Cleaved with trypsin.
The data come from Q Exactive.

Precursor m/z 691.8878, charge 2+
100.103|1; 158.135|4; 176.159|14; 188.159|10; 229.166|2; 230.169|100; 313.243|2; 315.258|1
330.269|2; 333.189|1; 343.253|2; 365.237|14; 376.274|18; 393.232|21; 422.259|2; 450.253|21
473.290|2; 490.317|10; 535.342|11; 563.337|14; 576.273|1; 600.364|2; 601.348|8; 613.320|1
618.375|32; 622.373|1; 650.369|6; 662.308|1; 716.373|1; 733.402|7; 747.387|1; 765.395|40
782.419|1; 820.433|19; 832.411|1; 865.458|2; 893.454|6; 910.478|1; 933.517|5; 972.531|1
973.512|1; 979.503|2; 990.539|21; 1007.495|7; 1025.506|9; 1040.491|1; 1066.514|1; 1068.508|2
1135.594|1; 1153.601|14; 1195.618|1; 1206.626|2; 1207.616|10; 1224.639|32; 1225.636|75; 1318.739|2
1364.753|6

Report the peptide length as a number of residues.
It has 8 residues.

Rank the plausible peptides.
(+229.16)-YGISDQNK(+229.16), probability 0.99

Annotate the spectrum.
230.169 cleaved tag
365.237 a1
376.274 y1
393.232 b1
422.259 a2
450.253 b2
473.290 y2-17
490.317 y2
535.342 a3
563.337 b3
600.364 y3-18
601.348 y3-17
618.375 y3
622.373 a4
650.369 b4
716.373 y4-17
733.402 y4
747.387 b5-18
765.395 b5
820.433 y5
865.458 a6
893.454 b6
933.517 y6
972.531 y7-18
973.512 y7-17
979.503 a7
990.539 y7
1007.495 b7

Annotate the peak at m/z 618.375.
Ion: y3. m/z: 618.375. Corresponds to the last 3 residues (QNK), charge 1+.

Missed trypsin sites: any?
Missed sites: 0.